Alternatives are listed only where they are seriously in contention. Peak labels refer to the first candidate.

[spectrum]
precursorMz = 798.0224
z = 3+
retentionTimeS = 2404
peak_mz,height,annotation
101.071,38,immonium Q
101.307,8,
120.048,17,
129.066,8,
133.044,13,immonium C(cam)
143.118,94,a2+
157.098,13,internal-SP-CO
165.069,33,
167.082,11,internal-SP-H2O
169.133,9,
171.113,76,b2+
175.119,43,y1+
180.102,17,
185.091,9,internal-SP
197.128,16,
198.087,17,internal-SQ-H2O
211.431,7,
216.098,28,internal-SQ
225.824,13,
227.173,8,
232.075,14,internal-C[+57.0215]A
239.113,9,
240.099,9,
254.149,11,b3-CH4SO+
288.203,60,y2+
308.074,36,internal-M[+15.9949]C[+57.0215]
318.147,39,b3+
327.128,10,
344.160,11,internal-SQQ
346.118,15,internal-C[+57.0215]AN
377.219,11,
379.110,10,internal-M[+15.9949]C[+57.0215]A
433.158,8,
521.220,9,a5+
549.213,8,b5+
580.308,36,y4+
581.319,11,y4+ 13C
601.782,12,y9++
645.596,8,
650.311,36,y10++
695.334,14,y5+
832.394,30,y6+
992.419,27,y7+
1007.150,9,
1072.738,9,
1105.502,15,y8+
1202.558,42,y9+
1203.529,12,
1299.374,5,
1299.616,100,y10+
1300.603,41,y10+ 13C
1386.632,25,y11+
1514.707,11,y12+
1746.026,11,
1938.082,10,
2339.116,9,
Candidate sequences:
1. GLM[+15.9949]C[+57.0215]ANSQQSPPLC[+57.0215]HDYELR (confidence 0.99)
Modifications: oxidation on M3, carbamidomethylation on C4 and carbamidomethylation on C14; Elemental formula: C98H154N30O34S3; Share of listed intensity explained: 79%; Cleavages seen: 14 of 19; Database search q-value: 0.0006; Precursor neutral mass: 2391.045 Da; Residues whose order the peaks leave open: G1-L2, C4-A5, N6-Q8, Y17-E18

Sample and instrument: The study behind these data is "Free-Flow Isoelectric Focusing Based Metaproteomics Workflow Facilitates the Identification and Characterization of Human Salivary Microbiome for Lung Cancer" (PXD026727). Digest: trypsin. Instrument: Q Exactive Plus (fragmentation by HCD).